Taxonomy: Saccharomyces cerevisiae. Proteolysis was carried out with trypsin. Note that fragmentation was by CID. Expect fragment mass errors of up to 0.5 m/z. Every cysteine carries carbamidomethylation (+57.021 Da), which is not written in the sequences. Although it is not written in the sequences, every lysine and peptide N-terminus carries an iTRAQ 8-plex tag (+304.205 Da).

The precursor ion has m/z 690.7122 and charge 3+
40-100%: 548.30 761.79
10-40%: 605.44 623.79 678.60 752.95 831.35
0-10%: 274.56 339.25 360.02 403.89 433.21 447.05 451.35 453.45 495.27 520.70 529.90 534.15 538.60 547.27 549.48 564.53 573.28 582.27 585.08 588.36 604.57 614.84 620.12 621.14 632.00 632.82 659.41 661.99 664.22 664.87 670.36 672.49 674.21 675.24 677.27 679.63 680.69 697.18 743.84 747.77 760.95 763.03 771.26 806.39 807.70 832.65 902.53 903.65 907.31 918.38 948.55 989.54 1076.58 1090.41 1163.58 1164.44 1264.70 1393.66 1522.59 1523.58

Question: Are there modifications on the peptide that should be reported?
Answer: No, none.

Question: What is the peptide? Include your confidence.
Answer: {"QTASPLSSSTEEPK": "almost certain, 99%"}

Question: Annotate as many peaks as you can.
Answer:
451.35: y1
548.30: y2
677.27: y3
806.39: y4
433.21: b1
605.44: b3
902.53: b6
989.54: b7
495.27: b7^2
1076.58: b8
1163.58: b9
1264.70: b10
1393.66: b11
697.18: b11^2
761.79: b12^2
659.41: y3-H2O
529.90: b8-H2O^2
573.28: b9-H2O^2
623.79: b10-H2O^2
752.95: b12-H2O^2
549.48: y2 M+1
903.65: b6 M+1
1164.44: b9 M+1

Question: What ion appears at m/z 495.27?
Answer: The signal at m/z 495.27 is annotated b7^2: the first 7 residues (QTASPLS), charge 2+.

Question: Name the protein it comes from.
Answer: Cruciform DNA-recognizing protein 1 (CRP1, P38845), residues 437 to 450.

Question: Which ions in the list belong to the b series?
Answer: b1, b3, b6, b7, b8, b9, b10, b11 and b12.

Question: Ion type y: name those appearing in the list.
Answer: y1, y2, y3 and y4.